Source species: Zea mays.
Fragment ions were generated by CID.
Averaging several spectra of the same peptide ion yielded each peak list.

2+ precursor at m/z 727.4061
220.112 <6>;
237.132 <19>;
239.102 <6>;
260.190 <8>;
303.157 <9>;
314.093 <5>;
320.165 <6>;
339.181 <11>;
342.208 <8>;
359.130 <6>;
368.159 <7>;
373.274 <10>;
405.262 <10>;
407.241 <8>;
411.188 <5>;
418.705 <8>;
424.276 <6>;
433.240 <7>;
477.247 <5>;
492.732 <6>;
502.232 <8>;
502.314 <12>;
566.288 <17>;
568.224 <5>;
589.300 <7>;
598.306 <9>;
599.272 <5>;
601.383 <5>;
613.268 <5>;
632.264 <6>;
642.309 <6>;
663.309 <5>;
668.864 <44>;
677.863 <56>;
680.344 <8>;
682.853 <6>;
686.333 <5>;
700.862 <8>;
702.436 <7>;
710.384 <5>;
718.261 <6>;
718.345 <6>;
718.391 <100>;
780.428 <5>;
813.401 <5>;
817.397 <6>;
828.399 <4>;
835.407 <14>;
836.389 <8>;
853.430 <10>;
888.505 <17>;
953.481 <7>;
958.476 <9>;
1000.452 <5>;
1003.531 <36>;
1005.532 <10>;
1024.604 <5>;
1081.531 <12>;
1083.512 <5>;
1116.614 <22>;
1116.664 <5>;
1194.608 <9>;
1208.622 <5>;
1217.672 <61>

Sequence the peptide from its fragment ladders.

Precursor (2+) at m/z 727.4061: neutral mass 1452.798 Da.

y series, C-terminal end first, starting from the mass of water plus a proton (19.018):
y2 260.190: +241.172 = a gap, perhaps K + L/I
y3 373.274: +113.084 = L/I
y4 502.314: +129.040 = E
y5 601.383: +99.069 = V
y6 702.436: +101.053 = T
y7 888.505: +186.069 = W
y8 1003.531: +115.026 = D
y9 1116.614: +113.083 = L/I
y10 1217.672: +101.058 = T
From the final y ion to the full peptide (MH+): 236.13 = a gap, perhaps H + V

b-ion series, N-terminus onward, starting at 1.007 (a proton):
b2 237.132: +236.125 = a gap, perhaps H + V
b 566.288: +329.156 = an unassigned stretch
b 853.430: +287.142 = a gap, perhaps M + R, or T + W
b 1081.531: +228.101 = a gap, perhaps D + L/I, or E + V, or M + P, or N + N
b 1194.608: +113.077 = L/I
The last b ion falls 241.19 short of MH+ minus water, which corresponds to a gap, perhaps K + L/I

Putting the steps together: {236.125}TLDWTVEL{241.172}. This is not a full sequence. Leu and Ile weigh the same, so both are written L.

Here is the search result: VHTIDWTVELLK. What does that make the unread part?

VH accounts for the 236.125 gap (calc. 236.127).
LK accounts for the 241.172 gap (calc. 241.179).
Its calculated mass is 1452.798 Da, and the precursor gives 1452.798.

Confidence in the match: very high
Matched peaks: 260.19 -> y2+ | 373.27 -> y3+ | 502.31 -> y4+ | 601.38 -> y5+ | 702.44 -> y6+ | 888.51 -> y7+ | 1003.53 -> y8+ | 1116.61 -> y9+ | 1217.67 -> y10+ | 677.86 -> y11++ | 237.13 -> b2+ | 566.29 -> b5+ | 853.43 -> b7+ | 1081.53 -> b9+ | 1194.61 -> b10+ | 668.86 -> y11-H2O++ | 320.17 -> b3-H2O+ | 433.24 -> b4-H2O+ | 835.41 -> b7-H2O+ | 718.39 -> precursor-H2O++